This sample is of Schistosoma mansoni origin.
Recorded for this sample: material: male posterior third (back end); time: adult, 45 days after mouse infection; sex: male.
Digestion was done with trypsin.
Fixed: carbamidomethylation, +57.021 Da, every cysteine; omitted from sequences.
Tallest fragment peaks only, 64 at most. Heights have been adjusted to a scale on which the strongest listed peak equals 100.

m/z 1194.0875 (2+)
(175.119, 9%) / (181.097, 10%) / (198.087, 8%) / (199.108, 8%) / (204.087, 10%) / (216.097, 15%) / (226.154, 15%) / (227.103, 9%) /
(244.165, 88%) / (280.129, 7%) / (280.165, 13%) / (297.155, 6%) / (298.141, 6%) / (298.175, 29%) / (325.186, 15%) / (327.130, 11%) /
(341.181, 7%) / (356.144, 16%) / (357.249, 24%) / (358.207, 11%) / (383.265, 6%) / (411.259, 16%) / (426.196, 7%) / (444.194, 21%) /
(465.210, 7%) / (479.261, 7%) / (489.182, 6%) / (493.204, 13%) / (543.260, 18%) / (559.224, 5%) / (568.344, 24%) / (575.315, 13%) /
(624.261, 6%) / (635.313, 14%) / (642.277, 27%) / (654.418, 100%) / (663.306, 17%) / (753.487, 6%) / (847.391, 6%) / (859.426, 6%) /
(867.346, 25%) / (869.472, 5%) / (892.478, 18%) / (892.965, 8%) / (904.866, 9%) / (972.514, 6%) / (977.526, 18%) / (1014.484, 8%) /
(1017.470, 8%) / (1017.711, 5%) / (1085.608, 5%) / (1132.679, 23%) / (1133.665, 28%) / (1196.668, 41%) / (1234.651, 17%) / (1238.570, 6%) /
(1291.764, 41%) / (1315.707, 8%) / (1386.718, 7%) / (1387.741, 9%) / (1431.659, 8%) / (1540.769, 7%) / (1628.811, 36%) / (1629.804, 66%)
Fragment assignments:
| m/z | ion |
|---|---|
| 244.17 | y2 +PK |
| 357.25 | y3 +L |
| 654.42 | y6 +PTV |
| 753.49 | y7 +V |
| 1196.67 | y11 |
| 216.10 | b2 +QS |
| 226.15 | y2-H2O |
| 198.09 | b2-H2O |
| 297.16 | b3-H2O |
| 298.14 | b3-NH3 |
| 426.20 | b4-H2O |
| 642.28 | b6-NH3 |
| 280.17 | VPT-H2O internal |
| 298.18 | VPT internal |
| 325.19 | QVP internal |
| 411.26 | PTVL internal |
| 543.26 | PM[+15.9949]AQV internal |
Suggested sequence: QSVENTSTQTDPM[+15.9949]AQVPTVLPK
Match confidence: 90%
Close rivals: none close
Mods: oxidation on M13 | Formula: C100H167N27O38S | Calculated monoisotopic mass: 2386.1686 Da | Precursor mass error: -3.4 ppm | Matched intensity: 41% | Backbone bonds with an ion: 6 of 21 | Measured neutral mass: 2386.160 Da